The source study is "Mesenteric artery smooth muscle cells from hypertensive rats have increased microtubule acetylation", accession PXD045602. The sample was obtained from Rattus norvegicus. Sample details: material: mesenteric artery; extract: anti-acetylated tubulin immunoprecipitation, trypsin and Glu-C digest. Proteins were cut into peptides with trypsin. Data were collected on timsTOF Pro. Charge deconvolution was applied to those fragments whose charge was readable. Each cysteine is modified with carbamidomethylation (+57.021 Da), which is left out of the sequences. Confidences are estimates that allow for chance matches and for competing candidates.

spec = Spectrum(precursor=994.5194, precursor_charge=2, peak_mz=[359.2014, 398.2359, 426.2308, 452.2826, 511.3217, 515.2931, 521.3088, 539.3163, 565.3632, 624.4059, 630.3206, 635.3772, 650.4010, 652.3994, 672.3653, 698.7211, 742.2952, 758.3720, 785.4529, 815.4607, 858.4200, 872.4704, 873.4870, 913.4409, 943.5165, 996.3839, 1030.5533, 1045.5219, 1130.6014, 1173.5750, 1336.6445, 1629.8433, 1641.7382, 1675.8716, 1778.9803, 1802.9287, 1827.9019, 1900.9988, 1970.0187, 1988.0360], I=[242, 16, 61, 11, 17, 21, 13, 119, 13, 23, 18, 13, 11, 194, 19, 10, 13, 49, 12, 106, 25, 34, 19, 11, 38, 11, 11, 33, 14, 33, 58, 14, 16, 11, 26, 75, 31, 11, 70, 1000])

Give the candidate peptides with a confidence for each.
SPQLLIYGASSLQDGVPSR
Est. probability: 99%

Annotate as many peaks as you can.
359.2014 is y3 | 515.2931 is y5 | 630.3206 is y6 | 758.3720 is y7 | 1045.5219 is y10 | 1173.5750 is y12 | 1336.6445 is y13 | 1675.8716 is y16 | 1900.9988 is y18 | 426.2308 is b4 | 539.3163 is b5 | 652.3994 is b6 | 815.4607 is b7 | 872.4704 is b8 | 943.5165 is b9 | 1030.5533 is b10 | 1629.8433 is b16 | 521.3088 is b5-H2O | 635.3772 is b6-NH3 | 398.2359 is a4 | 511.3217 is a5 | 624.4059 is a6 | 1988.0360 is parent | 452.2826 is PQLL internal | 565.3632 is PQLLI internal | 873.4870 is b8 13C

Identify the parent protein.
Ig-like domain-containing protein (A0ABK0LQN3), residues 49 to 67 (not unique: other genes encoding it, 1).